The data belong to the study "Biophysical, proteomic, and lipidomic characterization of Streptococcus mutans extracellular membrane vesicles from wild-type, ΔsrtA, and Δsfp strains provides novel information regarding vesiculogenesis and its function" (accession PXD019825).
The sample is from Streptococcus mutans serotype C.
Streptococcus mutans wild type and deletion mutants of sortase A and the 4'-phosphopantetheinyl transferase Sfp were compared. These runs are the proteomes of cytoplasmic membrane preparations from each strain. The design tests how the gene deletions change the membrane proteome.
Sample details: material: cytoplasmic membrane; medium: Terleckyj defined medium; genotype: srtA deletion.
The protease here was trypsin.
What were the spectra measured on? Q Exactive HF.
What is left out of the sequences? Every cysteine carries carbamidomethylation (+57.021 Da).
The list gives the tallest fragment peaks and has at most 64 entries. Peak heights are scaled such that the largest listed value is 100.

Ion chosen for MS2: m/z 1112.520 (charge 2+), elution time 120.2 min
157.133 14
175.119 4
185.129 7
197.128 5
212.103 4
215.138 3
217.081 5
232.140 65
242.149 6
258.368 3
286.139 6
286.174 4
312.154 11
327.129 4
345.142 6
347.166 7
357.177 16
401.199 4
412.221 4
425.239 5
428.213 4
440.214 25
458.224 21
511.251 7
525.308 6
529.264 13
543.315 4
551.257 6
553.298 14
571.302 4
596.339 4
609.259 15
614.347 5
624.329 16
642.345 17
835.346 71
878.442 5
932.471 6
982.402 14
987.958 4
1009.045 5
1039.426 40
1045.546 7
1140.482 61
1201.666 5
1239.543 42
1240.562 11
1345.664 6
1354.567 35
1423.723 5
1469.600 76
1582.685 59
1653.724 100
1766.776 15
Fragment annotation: y1 (175.12) | y2 (232.14) | y3 (347.17) | y5 (609.26) | y7 (835.35) | y8 (982.40) | y9 (1039.43) | y10 (1140.48) | y11 (1239.54) | y12 (1354.57) | y13 (1469.60) | y14 (1582.69) | y15 (1653.72) | y16 (1766.78) | b3 (242.15) | b4 (357.18) | b5 (458.22) | b6 (571.30) | b7 (642.35) | b5-H2O (440.21) | b6-H2O (553.30) | b7-H2O (624.33) | a6 (543.32) | a7 (614.35) | int(IA-CO) (157.13) | int(IA) (185.13) | int(TI-H2O) (197.13) | int(TI) (215.14) | int(DT) (217.08) | int(GID) (286.14) | int(TIA) (286.17) | int(DTIA) (401.20)
Putative peptide: AGIDTIAIDDVTGFPEMMDGR
Conf.: almost certain
Monoisotopic mass: 2223.0188 Da | Explained intensity: 86% | Bonds covered: 16 of 20 | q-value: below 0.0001 | Protein's organism: Streptococcus mutans | Neutral mass: 2223.025 Da | Order not shown by the fragments: A1-I3, P15-E16